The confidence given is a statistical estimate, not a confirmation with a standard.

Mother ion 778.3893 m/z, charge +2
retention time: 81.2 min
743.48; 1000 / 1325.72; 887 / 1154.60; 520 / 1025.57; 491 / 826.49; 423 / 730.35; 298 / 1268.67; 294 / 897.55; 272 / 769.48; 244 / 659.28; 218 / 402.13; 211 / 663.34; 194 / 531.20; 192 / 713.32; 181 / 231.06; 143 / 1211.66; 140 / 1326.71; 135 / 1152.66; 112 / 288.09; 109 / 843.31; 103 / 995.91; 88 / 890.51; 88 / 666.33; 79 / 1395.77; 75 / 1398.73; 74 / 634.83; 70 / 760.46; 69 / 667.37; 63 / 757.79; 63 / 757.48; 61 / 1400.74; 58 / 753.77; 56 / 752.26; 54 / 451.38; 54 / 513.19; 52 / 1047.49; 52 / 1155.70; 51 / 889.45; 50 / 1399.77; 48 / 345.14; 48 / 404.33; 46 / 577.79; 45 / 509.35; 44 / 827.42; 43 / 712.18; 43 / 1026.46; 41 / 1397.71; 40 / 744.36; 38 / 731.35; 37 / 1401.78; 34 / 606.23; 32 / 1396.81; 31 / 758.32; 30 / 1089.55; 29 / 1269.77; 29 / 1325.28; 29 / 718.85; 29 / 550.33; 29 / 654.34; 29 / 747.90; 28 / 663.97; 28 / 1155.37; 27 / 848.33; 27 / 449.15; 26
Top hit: [TMTpro]-GFGFIAQEGGGPD
Confidence in the match: 0.99
Modifications: a TMTpro tag on the N-terminus | Formula: C64[13C]7H103N15[15N]2O22 | Precursor error: +0.1 ppm | Matched intensity: 63% | Cleavages seen: 9 of 12 | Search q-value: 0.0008 | From protein: Cold shock protein CspD (KY5_4638c, A0A291QDS1) | Cleavage: one end was not made by the enzyme
Ion assignments:
| m/z | ion |
|---|---|
| 1325.72 | b11 |
| 1154.60 | b8 |
| 1025.57 | b7 |
| 826.49 | b5 |
| 730.35 | y8 |
| 1268.67 | b10 |
| 897.55 | b6 |
| 769.48 | precursor-H2O++ |
| 659.28 | y7 |
| 402.13 | y5 |
| 531.20 | y6 |
| 713.32 | b4 or y8-NH3 |
| 231.06 | y2 |
| 1211.66 | b9 |
| 1326.71 | b11 M+1 |
| 288.09 | y3 |
| 843.31 | y9 |
| 513.19 | y6-H2O |
| 1047.49 | y11 |
| 345.14 | y4 |
| 509.35 | b2 |
| 827.42 | b5 M+1 |
| 1026.46 | b7 M+1 |
| 731.35 | y8 M+1 |
| 1269.77 | b10 M+1 |

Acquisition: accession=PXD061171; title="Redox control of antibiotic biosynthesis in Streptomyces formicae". Derived from Streptomyces formicae. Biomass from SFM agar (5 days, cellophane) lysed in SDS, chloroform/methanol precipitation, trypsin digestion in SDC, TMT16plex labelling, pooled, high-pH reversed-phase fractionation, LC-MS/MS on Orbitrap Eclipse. Enzyme: trypsin. Mass spectrometer Orbitrap Eclipse, fragmentation CID. Expect fragment mass errors of up to 0.5 m/z.